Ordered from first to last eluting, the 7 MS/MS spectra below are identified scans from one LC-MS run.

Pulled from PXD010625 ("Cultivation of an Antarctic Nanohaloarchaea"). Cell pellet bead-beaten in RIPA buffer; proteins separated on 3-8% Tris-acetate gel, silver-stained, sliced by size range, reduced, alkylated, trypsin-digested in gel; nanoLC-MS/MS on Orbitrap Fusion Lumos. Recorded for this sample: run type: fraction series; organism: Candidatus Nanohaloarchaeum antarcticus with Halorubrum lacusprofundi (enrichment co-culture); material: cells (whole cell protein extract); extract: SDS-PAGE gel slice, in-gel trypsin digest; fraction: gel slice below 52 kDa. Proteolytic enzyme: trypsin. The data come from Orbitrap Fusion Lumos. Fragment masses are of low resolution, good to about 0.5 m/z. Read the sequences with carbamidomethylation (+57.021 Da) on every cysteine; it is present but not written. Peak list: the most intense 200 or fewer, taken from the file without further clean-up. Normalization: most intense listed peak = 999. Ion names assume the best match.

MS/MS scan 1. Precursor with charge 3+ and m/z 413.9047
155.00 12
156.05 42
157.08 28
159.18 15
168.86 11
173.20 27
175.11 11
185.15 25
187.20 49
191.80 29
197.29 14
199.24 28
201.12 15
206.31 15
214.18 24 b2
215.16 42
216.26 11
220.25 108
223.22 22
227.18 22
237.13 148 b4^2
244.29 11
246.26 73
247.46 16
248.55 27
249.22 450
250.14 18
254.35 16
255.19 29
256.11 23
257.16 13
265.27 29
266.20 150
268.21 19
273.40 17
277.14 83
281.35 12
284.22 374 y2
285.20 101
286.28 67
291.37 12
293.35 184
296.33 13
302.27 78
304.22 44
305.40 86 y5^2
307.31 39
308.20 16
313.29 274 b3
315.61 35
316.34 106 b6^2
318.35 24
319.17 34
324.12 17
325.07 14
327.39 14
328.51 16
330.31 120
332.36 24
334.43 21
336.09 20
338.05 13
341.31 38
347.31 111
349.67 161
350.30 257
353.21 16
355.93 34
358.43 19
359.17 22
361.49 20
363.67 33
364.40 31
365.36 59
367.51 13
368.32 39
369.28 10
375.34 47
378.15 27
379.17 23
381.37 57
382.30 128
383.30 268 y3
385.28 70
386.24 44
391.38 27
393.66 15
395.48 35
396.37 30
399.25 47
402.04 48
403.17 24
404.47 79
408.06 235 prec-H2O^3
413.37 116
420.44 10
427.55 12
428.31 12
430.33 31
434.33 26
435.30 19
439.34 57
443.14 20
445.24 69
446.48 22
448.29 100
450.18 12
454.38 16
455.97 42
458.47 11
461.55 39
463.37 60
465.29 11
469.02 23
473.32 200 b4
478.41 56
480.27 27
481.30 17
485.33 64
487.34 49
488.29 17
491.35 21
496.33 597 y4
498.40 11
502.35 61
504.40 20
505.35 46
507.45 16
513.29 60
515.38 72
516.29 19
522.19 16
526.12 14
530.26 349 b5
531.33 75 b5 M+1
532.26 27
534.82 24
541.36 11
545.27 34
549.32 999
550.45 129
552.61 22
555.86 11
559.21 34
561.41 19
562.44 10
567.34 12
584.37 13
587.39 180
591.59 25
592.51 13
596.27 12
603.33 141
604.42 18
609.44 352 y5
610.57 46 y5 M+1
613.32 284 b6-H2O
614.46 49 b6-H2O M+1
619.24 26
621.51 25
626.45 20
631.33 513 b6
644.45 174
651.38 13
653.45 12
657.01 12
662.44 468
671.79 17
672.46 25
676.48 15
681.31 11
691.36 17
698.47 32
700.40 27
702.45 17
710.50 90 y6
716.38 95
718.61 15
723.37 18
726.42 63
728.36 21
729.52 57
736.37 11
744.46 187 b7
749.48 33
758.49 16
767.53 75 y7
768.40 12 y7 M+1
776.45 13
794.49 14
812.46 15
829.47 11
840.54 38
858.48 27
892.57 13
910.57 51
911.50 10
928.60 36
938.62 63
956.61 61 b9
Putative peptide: RGVCGTILVHK, 99%
Elemental formula: C53H94N18O14S | Bonds covered: 8 of 10 | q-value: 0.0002 | Observed mass: 1238.692 Da | Order taken from the database: R1-G2, H10-K11

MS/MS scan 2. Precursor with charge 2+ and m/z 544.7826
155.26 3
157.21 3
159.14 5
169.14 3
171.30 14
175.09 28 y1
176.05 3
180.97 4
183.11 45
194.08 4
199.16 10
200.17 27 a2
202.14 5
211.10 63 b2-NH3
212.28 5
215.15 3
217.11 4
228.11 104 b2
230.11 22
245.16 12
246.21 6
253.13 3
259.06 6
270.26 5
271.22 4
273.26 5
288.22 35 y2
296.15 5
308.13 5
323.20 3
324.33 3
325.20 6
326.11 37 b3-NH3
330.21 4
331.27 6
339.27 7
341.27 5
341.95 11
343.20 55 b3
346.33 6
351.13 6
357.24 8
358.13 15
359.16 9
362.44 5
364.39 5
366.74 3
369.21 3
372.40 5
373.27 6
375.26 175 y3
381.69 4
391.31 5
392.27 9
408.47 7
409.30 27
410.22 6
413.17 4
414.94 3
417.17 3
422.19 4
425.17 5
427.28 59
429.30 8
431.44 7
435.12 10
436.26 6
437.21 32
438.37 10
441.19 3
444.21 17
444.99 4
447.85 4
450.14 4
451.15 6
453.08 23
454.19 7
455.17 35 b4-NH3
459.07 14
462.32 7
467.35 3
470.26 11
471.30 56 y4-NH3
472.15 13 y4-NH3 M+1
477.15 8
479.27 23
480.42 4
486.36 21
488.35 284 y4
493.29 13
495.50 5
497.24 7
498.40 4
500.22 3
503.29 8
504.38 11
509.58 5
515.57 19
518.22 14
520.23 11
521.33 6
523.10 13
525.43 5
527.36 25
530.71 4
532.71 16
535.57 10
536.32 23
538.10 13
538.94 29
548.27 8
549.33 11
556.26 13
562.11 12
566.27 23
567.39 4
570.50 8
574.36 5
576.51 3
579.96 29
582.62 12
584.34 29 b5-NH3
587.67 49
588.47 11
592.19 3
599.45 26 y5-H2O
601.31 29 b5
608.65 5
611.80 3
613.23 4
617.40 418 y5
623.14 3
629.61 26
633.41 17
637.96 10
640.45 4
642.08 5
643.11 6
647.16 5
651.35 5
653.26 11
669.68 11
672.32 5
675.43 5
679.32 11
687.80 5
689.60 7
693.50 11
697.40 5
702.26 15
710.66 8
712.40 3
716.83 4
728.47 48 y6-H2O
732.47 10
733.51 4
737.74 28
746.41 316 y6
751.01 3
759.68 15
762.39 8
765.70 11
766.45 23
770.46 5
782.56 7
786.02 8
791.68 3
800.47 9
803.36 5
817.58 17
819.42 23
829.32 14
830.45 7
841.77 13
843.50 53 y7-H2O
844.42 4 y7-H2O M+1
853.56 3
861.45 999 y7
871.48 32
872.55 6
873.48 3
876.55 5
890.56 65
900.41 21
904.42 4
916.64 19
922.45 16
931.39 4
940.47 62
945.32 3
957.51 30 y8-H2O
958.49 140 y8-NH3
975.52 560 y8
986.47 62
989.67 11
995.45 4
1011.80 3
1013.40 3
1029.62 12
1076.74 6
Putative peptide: LNDEELSIR, 99%
Elemental formula: C45H77N13O18 | Bonds covered: 8 of 8 | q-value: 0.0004 | Observed mass: 1087.551 Da | Order taken from the database: none

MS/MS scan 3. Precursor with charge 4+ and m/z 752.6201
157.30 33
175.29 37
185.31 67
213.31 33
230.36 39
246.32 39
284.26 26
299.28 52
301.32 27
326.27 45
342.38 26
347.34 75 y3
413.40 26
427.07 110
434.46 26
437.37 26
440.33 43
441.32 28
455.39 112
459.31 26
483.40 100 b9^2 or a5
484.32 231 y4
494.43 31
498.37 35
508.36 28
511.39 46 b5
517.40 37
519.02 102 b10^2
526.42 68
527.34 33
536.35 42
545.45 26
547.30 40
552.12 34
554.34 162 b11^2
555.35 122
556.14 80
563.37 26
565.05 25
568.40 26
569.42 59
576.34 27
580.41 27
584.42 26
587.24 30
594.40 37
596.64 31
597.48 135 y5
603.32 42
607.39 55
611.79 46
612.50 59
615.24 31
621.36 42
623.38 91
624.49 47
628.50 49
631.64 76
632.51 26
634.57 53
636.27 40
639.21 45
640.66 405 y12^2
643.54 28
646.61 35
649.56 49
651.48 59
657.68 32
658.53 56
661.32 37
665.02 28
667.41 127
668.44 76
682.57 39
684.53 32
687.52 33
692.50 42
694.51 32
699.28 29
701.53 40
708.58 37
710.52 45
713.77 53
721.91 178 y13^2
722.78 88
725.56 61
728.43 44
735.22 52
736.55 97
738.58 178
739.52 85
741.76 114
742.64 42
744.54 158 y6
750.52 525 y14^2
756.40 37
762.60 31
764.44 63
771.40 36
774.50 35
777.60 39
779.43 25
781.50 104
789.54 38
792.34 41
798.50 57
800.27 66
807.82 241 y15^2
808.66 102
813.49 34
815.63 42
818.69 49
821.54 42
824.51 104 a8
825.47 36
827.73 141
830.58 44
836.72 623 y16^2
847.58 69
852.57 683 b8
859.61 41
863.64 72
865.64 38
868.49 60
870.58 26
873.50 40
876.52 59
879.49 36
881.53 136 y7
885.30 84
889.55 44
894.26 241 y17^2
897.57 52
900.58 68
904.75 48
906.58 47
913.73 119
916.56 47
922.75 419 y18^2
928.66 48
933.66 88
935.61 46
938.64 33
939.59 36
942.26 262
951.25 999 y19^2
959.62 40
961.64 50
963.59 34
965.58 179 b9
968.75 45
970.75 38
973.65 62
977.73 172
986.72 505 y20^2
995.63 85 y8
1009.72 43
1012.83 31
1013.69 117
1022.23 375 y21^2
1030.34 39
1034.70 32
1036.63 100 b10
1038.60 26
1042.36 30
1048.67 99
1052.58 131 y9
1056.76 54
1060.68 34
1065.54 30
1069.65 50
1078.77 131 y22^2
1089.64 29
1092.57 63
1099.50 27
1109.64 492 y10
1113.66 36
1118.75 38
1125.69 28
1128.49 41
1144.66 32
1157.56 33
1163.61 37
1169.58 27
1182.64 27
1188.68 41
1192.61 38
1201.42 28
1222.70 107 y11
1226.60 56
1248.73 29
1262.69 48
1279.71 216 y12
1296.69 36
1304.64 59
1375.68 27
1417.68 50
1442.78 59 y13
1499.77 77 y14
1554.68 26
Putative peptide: LANPDLEVIAAGGDGDGYGIGGNHFIHTAR, 99%
Elemental formula: C131H199N39O43 | Bonds covered: 21 of 29 | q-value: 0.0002 | Observed mass: 3006.451 Da | Order taken from the database: L1-D5, L6-V8, T28-R30

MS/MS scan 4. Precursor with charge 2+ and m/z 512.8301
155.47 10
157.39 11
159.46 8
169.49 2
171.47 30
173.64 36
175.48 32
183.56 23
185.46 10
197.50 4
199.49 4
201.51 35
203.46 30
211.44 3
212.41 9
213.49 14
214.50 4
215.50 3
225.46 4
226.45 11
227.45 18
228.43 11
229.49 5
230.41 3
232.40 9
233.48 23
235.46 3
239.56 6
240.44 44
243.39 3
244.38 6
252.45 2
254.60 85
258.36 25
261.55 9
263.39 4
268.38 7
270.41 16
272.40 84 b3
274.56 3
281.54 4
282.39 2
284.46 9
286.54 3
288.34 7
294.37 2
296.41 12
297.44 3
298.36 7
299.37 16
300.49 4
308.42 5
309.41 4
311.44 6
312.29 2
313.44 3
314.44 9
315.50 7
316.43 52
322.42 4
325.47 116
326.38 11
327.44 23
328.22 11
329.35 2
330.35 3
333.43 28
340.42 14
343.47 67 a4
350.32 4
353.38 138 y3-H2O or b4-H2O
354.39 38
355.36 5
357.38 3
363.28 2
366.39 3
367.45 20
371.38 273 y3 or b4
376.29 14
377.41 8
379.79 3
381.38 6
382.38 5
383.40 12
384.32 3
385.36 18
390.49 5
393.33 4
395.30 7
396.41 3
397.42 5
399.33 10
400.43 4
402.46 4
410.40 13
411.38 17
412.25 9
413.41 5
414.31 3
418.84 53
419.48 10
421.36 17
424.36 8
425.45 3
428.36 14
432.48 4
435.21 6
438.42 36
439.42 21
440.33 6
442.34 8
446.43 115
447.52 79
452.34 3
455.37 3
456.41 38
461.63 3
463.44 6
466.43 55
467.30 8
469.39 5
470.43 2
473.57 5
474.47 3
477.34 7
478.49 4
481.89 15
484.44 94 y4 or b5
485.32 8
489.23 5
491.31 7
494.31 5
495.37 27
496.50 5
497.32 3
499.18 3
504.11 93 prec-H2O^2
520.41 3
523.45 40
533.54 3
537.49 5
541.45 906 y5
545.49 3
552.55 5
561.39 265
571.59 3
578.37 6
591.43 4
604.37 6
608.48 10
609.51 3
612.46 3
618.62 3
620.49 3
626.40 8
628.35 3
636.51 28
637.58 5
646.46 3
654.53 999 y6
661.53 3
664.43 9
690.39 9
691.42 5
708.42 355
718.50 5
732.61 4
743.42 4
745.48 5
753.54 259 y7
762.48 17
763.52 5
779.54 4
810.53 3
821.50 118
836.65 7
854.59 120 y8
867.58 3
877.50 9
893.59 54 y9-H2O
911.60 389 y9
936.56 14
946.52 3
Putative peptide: IGTVLGIPVR, 99%
Elemental formula: C47H85N13O12 | Bonds covered: 5 of 9 | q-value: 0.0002 | Observed mass: 1023.646 Da | Order taken from the database: G6-R10

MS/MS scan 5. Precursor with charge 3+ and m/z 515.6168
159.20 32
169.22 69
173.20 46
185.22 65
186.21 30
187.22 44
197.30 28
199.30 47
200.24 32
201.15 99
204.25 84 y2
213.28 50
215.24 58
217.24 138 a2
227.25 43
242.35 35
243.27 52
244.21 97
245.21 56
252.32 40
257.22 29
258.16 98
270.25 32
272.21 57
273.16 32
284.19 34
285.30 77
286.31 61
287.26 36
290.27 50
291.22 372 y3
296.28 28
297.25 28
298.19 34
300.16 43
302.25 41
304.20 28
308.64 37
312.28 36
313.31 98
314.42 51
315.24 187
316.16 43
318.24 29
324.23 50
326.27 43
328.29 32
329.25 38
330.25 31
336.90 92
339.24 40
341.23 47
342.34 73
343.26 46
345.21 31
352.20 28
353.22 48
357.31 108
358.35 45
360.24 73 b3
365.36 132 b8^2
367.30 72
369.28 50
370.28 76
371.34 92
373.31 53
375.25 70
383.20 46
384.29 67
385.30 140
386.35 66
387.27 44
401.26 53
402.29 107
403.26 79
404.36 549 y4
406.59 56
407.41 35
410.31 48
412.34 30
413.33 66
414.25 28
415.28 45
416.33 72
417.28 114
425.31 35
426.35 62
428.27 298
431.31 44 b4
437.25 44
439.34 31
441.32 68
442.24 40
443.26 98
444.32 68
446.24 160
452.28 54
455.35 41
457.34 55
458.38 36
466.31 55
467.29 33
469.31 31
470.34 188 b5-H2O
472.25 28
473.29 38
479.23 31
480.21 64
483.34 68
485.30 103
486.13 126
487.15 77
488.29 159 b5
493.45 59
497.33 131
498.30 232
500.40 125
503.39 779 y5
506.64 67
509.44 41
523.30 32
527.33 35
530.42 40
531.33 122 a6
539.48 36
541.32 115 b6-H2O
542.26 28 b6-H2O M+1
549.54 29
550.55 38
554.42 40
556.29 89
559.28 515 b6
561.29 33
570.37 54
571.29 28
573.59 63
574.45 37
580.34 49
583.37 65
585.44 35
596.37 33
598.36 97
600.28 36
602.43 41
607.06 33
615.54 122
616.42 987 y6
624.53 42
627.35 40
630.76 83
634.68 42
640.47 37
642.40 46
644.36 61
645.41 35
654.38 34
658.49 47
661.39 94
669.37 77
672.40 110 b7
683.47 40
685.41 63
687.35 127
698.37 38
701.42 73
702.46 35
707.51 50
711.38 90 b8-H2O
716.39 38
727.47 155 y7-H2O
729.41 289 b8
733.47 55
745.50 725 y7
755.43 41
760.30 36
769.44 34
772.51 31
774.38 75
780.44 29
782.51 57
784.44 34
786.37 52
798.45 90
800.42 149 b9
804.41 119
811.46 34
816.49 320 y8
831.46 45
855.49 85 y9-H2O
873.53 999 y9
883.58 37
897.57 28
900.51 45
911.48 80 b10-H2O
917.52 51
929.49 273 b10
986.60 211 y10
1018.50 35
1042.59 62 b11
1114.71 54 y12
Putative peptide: IMDAGALGAEIVLSGK, 99%
Elemental formula: C67H117N17O22S | Bonds covered: 12 of 15 | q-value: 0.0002 | Observed mass: 1543.829 Da | Order taken from the database: I1-D3, G15-K16

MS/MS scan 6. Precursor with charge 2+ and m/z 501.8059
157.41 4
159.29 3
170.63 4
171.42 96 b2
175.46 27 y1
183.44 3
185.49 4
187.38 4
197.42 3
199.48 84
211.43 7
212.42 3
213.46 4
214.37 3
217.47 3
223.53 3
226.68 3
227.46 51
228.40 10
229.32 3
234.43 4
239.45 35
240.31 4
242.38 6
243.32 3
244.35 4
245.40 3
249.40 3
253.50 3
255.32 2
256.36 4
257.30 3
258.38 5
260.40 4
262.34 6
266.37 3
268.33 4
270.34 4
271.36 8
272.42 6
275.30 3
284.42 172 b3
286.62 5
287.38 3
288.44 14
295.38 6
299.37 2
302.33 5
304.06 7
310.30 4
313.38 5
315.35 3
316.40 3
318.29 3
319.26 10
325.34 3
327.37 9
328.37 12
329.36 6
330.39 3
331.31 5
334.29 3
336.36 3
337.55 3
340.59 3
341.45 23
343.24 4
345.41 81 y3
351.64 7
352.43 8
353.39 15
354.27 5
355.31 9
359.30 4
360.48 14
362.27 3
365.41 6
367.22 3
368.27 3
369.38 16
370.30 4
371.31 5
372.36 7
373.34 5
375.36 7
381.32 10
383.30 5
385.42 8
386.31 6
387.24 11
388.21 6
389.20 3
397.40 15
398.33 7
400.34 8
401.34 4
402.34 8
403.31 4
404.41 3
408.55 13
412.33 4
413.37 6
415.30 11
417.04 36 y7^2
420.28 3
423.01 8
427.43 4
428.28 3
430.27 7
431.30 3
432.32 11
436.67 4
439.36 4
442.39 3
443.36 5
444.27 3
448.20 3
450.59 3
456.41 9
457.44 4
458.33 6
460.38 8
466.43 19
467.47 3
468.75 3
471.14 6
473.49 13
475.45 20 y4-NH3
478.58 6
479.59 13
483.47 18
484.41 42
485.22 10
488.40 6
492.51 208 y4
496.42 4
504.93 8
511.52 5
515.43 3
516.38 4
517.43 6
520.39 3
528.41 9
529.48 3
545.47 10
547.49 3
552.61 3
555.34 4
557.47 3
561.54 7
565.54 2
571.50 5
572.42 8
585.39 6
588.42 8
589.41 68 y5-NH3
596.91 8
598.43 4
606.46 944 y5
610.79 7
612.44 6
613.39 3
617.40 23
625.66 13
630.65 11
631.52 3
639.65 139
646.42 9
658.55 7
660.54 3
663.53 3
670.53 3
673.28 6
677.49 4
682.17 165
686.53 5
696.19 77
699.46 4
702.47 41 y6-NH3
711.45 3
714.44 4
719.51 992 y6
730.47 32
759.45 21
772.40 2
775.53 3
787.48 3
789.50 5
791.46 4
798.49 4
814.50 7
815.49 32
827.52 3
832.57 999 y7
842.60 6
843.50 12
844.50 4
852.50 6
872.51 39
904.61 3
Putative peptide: GILLNFGLR, 99%
Elemental formula: C47H79N13O11 | Bonds covered: 6 of 8 | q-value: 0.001 | Observed mass: 1001.597 Da | Order taken from the database: G1-I2, G7-L8

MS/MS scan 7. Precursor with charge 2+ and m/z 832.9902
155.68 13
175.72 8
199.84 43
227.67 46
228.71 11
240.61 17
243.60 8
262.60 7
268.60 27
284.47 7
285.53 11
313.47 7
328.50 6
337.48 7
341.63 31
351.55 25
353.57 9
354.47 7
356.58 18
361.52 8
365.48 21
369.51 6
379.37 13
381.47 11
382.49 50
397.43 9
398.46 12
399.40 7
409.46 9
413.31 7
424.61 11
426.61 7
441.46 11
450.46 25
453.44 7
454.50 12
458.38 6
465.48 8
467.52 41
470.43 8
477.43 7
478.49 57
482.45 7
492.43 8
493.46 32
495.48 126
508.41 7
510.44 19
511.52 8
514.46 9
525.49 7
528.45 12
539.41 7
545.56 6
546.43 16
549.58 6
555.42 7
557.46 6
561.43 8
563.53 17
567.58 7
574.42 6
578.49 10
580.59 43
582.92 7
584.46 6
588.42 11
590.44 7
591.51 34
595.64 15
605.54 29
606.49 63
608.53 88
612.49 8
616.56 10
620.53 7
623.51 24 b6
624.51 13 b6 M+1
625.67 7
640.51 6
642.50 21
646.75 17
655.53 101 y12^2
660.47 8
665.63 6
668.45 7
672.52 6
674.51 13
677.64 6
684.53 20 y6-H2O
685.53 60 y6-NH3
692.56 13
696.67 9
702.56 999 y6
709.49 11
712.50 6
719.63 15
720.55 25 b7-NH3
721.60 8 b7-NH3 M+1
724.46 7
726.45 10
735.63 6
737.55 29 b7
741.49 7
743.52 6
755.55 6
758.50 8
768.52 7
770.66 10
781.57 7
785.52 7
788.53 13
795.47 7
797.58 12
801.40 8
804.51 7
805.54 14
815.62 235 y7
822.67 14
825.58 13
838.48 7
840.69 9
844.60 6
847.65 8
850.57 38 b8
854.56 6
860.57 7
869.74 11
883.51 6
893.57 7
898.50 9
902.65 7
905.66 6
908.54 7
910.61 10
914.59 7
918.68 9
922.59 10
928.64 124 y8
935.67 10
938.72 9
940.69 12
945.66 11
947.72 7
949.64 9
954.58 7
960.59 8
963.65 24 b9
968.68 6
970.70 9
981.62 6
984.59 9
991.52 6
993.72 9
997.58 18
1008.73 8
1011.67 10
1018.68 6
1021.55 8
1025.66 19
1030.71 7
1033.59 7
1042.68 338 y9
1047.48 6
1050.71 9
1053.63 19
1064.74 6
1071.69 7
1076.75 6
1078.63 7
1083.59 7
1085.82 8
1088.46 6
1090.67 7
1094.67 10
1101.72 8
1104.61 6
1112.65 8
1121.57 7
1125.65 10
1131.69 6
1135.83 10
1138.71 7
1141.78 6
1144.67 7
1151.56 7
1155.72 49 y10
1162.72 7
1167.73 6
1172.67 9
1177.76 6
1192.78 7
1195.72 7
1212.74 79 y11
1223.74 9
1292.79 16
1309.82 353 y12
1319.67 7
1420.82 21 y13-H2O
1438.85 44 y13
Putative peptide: LLEPGINLIPPFVSR, 99%
Elemental formula: C79H129N19O20 | Bonds covered: 8 of 14 | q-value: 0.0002 | Observed mass: 1663.966 Da | Order taken from the database: P10-R15